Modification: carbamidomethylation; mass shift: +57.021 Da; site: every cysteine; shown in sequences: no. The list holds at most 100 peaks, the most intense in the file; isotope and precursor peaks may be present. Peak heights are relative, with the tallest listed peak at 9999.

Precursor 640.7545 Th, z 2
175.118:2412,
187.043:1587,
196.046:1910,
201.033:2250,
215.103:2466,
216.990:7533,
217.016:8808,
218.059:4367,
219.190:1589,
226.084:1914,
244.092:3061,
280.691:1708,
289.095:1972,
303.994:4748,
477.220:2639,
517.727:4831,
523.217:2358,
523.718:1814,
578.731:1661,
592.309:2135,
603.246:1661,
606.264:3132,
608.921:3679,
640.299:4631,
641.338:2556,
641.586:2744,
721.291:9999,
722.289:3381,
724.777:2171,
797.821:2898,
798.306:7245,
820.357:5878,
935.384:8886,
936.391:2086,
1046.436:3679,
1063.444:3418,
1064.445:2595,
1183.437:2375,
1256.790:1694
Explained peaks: 175.118 is y1; 215.103 is internal-DV; 218.059 is b2; 244.092 is internal-QD; 289.095 is internal-CQ; 477.220 is y4; 523.217 is y9-H2O++; 523.718 is y9-H2O++ M+1; 606.264 is y5; 721.291 is y6; 722.289 is y6 M+1; 820.357 is y7; 935.384 is y8; 936.391 is y8 M+1; 1063.444 is y9; 1064.445 is y9 M+1
Call: GCQDVDECAAR (prob. 99%)
Mods: only the fixed ones | Matched intensity: 44% | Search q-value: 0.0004 | Measured neutral mass: 1279.494 Da

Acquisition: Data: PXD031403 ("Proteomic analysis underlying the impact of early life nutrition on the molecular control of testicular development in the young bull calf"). Organism: Bos taurus. Experimental condition: material: testes parenchyma. The enzyme used for digestion was trypsin. MS instrument: Q Exactive | fragmentation: HCD.